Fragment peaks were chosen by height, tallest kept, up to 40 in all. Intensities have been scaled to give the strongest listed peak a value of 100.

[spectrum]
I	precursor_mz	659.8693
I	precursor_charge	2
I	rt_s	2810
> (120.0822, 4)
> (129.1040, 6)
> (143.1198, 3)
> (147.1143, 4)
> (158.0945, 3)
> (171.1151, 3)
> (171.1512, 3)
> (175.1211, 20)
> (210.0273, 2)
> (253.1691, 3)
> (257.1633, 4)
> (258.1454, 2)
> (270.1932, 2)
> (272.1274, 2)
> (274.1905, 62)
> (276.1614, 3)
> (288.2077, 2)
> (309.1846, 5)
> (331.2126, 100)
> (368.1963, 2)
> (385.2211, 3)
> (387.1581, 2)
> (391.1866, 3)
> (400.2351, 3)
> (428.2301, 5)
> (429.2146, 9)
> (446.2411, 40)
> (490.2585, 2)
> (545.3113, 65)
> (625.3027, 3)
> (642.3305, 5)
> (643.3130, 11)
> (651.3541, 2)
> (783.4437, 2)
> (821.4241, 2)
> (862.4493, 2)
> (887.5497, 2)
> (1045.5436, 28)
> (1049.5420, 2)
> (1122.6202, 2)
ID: LRDLGVEFDVR (secure)
Modifications: none
Calculated mass: 1317.7041 Da
Precursor mass error: +15.1 ppm
Source protein: PTS system mannose-specific EIIAB component (KII88_09040, A0AB35G189)
Residues: 286-296
Taxon: Leuconostoc gelidum
Order not shown by the fragments: L1-R2, G5-E7, F8-D9
Peak assignments: 120.0822 is immonium F, 158.0945 is y1-NH3, 175.1211 is y1, 253.1691 is b2-NH3, 257.1633 is y2-NH3, 270.1932 is b2, 274.1905 is y2, 368.1963 is b3-NH3, 385.2211 is b3, 651.3541 is p-NH3 2+, 783.4437 is b7, 821.4241 is y7, 1045.5436 is b9, 1049.5420 is y9

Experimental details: Sample conditions: material: bacterial cells; medium: meat simulation medium; time: exponential growth phase. Digestion: trypsin. The instrument was Q Exactive HF-X, and the fragmentation method was HCD.